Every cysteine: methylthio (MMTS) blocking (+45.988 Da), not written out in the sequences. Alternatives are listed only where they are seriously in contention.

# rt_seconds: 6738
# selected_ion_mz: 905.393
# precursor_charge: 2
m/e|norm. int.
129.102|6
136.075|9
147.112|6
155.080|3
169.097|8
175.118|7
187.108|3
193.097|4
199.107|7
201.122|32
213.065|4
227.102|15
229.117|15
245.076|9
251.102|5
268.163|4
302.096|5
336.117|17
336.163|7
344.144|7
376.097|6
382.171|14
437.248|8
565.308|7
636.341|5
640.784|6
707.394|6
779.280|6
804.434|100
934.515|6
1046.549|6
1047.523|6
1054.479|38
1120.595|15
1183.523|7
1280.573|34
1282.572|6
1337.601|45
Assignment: DLDEGPECTPAAQYVR
Est. probability: 0.99
Matched intensity: 76%
Bond coverage: 11 of 15
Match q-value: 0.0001
Peak identities:
ion	m/z
imm. Y	136.075
int(GP)	155.080
int(PA)	169.097
y1	175.118
int(TP)	199.107
a2	201.122
int(PE)	227.102
b2	229.117
int(DE)	245.076
int(DEG)	302.096
b3	344.144
int(PEC)	376.097
y3	437.248
y4	565.308
y5	636.341
y11++	640.784
y7	804.434
y9	1054.479
y10	1183.523
y11	1280.573
y12	1337.601

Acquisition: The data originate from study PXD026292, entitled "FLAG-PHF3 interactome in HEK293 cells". Species: Homo sapiens. Sample conditions: strain: HEK293T; material: cells (anti-FLAG immunoprecipitate); time: 48 h after transfection; extract: glycine eluate, trypsin digest. Proteolysis: trypsin. Fragment spectra were generated by HCD and measured on Q Exactive.